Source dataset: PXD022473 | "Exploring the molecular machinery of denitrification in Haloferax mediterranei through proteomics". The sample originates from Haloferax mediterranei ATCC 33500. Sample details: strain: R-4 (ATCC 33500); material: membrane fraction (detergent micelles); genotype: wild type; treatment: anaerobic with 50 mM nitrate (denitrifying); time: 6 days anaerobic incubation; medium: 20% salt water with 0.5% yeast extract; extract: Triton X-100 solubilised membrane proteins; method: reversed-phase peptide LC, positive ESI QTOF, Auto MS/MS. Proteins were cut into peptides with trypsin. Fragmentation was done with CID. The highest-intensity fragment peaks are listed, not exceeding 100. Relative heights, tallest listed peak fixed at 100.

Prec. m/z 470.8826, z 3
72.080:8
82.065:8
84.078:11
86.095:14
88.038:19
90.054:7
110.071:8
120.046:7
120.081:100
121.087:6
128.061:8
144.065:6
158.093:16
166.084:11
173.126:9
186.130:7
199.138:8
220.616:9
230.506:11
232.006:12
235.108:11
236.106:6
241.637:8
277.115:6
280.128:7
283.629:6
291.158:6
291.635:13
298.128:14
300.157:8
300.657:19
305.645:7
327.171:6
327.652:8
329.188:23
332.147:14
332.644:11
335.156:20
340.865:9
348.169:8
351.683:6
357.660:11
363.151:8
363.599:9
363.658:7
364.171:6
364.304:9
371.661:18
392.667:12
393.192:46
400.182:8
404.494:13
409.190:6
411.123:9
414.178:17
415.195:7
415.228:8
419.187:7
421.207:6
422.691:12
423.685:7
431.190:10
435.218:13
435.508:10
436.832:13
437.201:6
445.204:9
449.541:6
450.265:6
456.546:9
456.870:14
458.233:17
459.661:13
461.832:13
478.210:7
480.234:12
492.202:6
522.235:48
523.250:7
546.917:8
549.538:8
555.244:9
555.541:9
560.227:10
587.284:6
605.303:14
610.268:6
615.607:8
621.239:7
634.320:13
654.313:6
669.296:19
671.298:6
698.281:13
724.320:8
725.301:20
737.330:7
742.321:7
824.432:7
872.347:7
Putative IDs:
#1 GK[+43.0058]HNFDFEAM[+15.9949]R [65%]
#2 [+43.0058]-GKHNFDFEAM[+15.9949]R [25%]
Protein's organism: Haloferax mediterranei
What each peak is, assuming the first:
110.07,immonium H
120.08,immonium F
158.09,y1-NH3
305.65,b5-NH3^2
335.16,y5^2
363.15,b6-NH3^2
371.66,b6^2
392.67,y6^2
393.19,y3
445.20,b7^2
458.23,y4-CH4SO
480.23,b4
522.24,y4
605.30,y5-CH4SO
610.27,b5-NH3
669.30,y5
724.32,b6-H2O
725.30,b6-NH3
742.32,b6